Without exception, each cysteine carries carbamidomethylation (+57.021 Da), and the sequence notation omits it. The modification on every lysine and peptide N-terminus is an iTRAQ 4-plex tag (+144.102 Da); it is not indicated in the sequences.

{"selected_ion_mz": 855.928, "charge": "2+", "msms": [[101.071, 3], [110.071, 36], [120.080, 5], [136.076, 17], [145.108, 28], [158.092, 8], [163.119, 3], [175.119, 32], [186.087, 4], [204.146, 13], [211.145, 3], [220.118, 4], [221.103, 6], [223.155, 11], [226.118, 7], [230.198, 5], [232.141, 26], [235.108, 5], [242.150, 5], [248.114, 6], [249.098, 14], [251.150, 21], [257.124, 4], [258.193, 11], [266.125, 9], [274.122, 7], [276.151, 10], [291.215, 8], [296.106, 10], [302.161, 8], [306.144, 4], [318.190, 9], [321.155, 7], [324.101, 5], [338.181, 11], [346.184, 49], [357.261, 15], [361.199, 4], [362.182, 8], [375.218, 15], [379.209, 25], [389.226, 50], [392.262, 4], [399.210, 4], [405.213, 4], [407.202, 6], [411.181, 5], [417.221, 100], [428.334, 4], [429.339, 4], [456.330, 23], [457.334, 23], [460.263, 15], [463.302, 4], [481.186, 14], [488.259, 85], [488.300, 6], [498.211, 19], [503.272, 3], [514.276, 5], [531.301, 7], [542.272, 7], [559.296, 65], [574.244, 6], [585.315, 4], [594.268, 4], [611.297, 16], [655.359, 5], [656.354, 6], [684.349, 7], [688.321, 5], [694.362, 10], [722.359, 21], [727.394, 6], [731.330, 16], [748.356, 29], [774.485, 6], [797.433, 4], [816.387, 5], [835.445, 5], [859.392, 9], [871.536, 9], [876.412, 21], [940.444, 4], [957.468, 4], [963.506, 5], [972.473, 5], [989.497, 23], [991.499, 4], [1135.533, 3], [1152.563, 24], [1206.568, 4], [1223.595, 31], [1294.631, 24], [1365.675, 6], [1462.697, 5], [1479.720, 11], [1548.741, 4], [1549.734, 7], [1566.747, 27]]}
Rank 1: SNAAAYLQHLCYR (confident, 99%)
Molecular formula: C72[13C]3H115N22[15N]O21S
Intensity explained: 76%
Backbone bonds with an ion: 12 of 12
Precursor neutral mass: 1709.841 Da
Order not shown by the fragments: none
Assignments: b(3)+ = 417.22 | b(4)+ = 488.26 | b(5)+ = 559.30 | a(3)+ = 389.23 | b(2)+ = 346.18 | immonium H = 110.07 | y(1)+ = 175.12 | y(9)+ = 1223.60 | y(5)+ = 748.36 | intact tag = 145.11 | b(1)+ = 232.14 | int. LQH = 379.21 | y(10)+ = 1294.63 | y(8)+ = 1152.56 | y(7)+ = 989.50 | int. HL = 251.15 | b(6)+ = 722.36 | y(6)+ = 876.41 | y(3)+ = 498.21 | immonium Y = 136.08 | y(5)-NH3+ = 731.33 | y(4)+ = 611.30 | a(4)+ = 460.26 | y(3)-NH3+ = 481.19 | a(1)+ = 204.15 | int. HL-CO = 223.16 | y(12)+ = 1479.72 | y(2)+ = 338.18 | int. CY-CO = 296.11 | a(6)+ = 694.36 | int. QH = 266.13 | y(6)-NH3+ = 859.39 | a(2)+ = 318.19 | y(1)-NH3+ = 158.09 | b(5)-NH3+ = 542.27 | y(2)-NH3+ = 321.16 | a(5)+ = 531.30 | int. LC = 274.12 | y(11)+ = 1365.68 | int. HLCY = 574.24 | int. HLC = 411.18 | y(7)-NH3+ = 972.47 | b(7)+ = 835.45 | b(8)+ = 963.51 | y(12)-NH3+ = 1462.70 | int. CY = 324.10 | int. AY = 235.11 | int. LQ = 242.15 | int. NAA = 257.12 | y(4)-NH3+ = 594.27 | b(3)-H2O+ = 399.21 | int. NA = 186.09 | int. YLQ = 405.21 | y(9)-NH3+ = 1206.57 | int. AAY = 306.14 | immonium Q = 101.07 | y(8)-NH3+ = 1135.53

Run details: The biological material was derived from Mus musculus. Recorded for this sample: material: sperm; itraq mix: Cmtm4 knockout and wild type. enzyme=trypsin. The experiment used Q Exactive as its mass spectrometer.